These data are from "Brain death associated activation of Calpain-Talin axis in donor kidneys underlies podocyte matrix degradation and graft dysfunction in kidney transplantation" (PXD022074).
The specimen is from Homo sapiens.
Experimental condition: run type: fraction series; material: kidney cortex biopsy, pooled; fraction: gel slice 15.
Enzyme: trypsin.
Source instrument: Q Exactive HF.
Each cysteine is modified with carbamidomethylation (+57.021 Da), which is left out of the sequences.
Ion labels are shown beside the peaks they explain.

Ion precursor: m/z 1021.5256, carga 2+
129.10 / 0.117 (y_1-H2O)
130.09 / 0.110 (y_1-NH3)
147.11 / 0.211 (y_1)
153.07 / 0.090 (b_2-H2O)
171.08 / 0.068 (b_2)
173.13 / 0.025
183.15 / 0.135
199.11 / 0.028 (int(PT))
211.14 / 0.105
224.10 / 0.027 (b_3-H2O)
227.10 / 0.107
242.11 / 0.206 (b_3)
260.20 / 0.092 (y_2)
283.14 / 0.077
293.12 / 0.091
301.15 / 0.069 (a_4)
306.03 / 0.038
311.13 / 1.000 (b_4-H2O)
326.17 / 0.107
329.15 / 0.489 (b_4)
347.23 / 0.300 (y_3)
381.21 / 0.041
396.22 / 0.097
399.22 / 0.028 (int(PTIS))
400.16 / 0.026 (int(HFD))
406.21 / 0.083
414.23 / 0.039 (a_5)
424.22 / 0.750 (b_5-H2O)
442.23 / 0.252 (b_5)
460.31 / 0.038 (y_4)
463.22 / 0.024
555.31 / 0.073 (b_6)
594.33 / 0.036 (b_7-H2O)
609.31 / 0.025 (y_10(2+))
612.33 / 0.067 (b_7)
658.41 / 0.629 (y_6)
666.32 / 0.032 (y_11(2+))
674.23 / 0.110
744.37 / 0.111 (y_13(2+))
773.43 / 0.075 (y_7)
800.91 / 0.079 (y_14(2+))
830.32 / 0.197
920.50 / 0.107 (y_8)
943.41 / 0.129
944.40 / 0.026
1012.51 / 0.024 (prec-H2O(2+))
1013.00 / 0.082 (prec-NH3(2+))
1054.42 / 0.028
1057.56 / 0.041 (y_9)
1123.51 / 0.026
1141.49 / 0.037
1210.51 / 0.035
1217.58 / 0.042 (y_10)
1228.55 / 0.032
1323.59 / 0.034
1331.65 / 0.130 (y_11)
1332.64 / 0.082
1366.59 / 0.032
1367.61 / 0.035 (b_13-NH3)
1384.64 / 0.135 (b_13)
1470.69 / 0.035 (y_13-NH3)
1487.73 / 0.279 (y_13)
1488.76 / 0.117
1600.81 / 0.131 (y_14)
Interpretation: (ac)-AGASIIGVNCHFDPTISLK, probable, 90%
Modifications: acetylation on the N-terminus; Chemical formula: C90H144N24O28S; Theoretical neutral mass: 2041.0303 Da; Error: +3.1 ppm; Matched intensity: 77%; Cleavages seen: 16 of 18; Protein match: Betaine--homocysteine S-methyltransferase 1 (BHMT, Q93088); Protein's organism: Homo sapiens